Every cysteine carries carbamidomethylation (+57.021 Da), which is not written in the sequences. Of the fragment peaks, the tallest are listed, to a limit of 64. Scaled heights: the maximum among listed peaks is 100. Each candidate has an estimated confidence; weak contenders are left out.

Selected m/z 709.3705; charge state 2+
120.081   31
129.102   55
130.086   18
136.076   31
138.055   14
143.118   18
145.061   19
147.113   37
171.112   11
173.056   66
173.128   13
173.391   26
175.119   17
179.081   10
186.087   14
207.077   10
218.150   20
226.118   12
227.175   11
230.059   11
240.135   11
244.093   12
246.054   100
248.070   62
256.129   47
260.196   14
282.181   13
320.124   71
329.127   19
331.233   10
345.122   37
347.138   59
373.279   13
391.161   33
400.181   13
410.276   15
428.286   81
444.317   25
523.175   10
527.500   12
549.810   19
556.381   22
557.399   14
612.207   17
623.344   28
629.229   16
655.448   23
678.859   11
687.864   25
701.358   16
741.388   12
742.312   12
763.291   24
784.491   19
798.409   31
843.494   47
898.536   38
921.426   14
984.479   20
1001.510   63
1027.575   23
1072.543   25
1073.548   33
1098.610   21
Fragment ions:
147.113 → y1 +K
218.150 → y2 +A
331.233 → y3 +I
428.286 → y4 +P
556.381 → y5 +K
655.448 → y6 +V
784.491 → y7 +E
898.536 → y8 +N
1027.575 → y9 +E
1098.610 → y10 +A
549.810 → y10^2
623.344 → y11^2 +F
173.056 → b1 +[Carbamyl]-E
320.124 → b2 +F
391.161 → b3 +A
763.291 → b6 +ENE
129.102 → y1-H2O
130.086 → y1-NH3
410.276 → y4-H2O
145.061 → a1
282.181 → internal PIA
120.081 → imm. F
Candidate: [Carbamyl]-EFAENEVKPIAK (confidence 0.90)
Calculated monoisotopic mass: 1416.7249 Da; Mass error: +1.1 ppm; Backbone bonds with an ion: 11 of 11; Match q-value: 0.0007; Residues whose order the peaks leave open: none

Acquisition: Sample conditions: organism: human gut microbiota; material: fecal microbes (stool). The sample was digested using trypsin. Recorded with HCD fragmentation (instrument: Orbitrap Fusion).